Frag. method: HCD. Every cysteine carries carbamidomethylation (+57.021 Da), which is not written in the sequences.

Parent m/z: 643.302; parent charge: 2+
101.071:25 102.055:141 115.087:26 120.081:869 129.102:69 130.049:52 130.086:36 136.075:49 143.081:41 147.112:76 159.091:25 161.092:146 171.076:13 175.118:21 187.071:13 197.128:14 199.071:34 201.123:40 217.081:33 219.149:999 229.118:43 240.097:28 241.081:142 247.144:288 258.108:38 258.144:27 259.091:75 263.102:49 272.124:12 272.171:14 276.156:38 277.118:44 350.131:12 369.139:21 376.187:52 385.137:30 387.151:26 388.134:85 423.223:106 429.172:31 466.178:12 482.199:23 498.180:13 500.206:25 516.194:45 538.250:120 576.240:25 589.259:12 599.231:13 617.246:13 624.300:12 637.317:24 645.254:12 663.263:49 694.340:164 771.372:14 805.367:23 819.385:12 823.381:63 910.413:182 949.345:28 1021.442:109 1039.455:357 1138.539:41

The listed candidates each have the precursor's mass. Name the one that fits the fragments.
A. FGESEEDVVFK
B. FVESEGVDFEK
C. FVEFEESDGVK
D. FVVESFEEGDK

Answer: B, FVESEGVDFEK.

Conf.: very strong
Fragment matches:
102.06 immonium E
120.08 immonium F
129.10 y1-18
130.09 y1-17
147.11 y1
187.07 int. EG
199.07 int. ES-18
201.12 int. VE-28
217.08 int. ES
219.15 a2
229.12 int. VE
247.14 b2
258.14 y2-18
263.10 int. DF
272.12 int. GVD
276.16 y2
277.12 int. FE
376.19 b3
423.22 y3
538.25 y4
637.32 y5
694.34 y6
805.37 y7-18
823.38 y7
910.41 y8
1021.44 y9-18
1039.46 y9